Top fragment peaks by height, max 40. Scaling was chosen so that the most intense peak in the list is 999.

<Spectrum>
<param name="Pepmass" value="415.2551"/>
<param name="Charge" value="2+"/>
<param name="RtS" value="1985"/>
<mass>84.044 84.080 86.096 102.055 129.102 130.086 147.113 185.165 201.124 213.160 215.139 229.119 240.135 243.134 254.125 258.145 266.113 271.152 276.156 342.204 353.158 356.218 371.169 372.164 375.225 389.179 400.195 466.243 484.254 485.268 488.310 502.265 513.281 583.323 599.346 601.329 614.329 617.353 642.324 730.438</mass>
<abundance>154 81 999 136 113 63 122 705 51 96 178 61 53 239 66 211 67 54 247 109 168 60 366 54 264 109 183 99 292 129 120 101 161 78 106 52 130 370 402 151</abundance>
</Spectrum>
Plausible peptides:
- VIEIVEK, 98%
Calculated monoisotopic mass: 828.4957 Da
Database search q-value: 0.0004
Observed mass: 828.496 Da
Stretches of unproven order: none
Ions assigned:
- 147.113: y1+
- 276.156: y2+
- 375.225: y3+
- 488.310: y4+
- 617.353: y5+
- 730.438: y6+
- 213.160: b2+
- 342.204: b3+
- 129.102: y1-H2O+
- 130.086: y1-NH3+
- 258.145: y2-H2O+
- 599.346: y5-H2O+
- 185.165: a2+
- 201.124: internal-VE-CO
- 215.139: internal-IE-CO
- 229.119: internal-VE
- 243.134: internal-IE
- 356.218: internal-IEI
- 84.044: E-H2O immonium
- 84.080: K-NH3 immonium
- 86.096: L/I immonium
- 102.055: E immonium

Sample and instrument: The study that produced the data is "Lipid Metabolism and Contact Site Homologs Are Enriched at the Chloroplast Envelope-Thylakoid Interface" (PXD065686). The origin of the sample is Lathyrus oleraceus. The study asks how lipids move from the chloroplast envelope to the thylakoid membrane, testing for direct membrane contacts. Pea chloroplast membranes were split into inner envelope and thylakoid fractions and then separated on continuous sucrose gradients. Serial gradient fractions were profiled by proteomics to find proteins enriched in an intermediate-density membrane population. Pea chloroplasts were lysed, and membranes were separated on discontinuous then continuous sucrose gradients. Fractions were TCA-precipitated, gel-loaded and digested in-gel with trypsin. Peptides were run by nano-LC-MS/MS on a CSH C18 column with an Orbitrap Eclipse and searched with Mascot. The sample: material: chloroplast membrane fraction; extract: sucrose gradient membrane fraction, in-gel tryptic digest. The digest was prepared with trypsin. Instrument used: Orbitrap Eclipse.